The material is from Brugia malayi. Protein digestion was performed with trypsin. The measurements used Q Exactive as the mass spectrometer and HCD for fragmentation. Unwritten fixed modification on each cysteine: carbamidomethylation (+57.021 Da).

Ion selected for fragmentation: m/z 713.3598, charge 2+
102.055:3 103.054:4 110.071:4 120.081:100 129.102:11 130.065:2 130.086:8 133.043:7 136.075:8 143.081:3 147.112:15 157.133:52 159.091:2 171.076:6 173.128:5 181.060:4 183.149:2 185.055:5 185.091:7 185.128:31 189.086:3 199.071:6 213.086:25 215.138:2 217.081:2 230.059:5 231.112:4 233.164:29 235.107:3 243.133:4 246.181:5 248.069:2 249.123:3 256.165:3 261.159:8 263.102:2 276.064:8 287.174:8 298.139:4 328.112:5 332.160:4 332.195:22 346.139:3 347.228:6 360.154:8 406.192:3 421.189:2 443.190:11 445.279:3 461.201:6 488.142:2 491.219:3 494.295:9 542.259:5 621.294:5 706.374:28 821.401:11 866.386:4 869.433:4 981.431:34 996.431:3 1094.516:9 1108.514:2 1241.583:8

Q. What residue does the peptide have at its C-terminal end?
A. Residue: lysine (K).

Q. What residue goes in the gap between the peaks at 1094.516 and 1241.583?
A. It works out to 147.067, which fits phenylalanine (F) (residue mass 147.068).

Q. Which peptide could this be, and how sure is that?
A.
1) AIFICDPDFTVK (99%)

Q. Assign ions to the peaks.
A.
m/z 120.081: imm. F
m/z 129.102: y1-H2O
m/z 130.086: y1-NH3
m/z 133.043: imm. C(cam)
m/z 147.112: y1
m/z 157.133: a2
m/z 185.091: int(DP-CO)
m/z 185.128: b2
m/z 213.086: int(DP)
m/z 231.112: int(FT-H2O)
m/z 233.164: int(IF-CO)
m/z 235.107: int(DF-CO)
m/z 246.181: y2
m/z 248.069: int(CD-CO)
m/z 249.123: int(FT)
m/z 261.159: int(IF)
m/z 263.102: int(DF)
m/z 276.064: int(CD)
m/z 328.112: int(DPD)
m/z 332.195: b3
m/z 347.228: y3
m/z 360.154: int(PDF)
m/z 421.189: int(FIC)
m/z 445.279: b4
m/z 461.201: int(PDFT)
m/z 488.142: int(CDPD)
m/z 491.219: y8++
m/z 494.295: y4
m/z 621.294: y10++
m/z 706.374: y6
m/z 821.401: y7
m/z 981.431: y8
m/z 1094.516: y9
m/z 1241.583: y10

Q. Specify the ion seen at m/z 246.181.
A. The peak at m/z 246.181 is assigned to y2, which represents the last 2 residues (VK), charge 1+.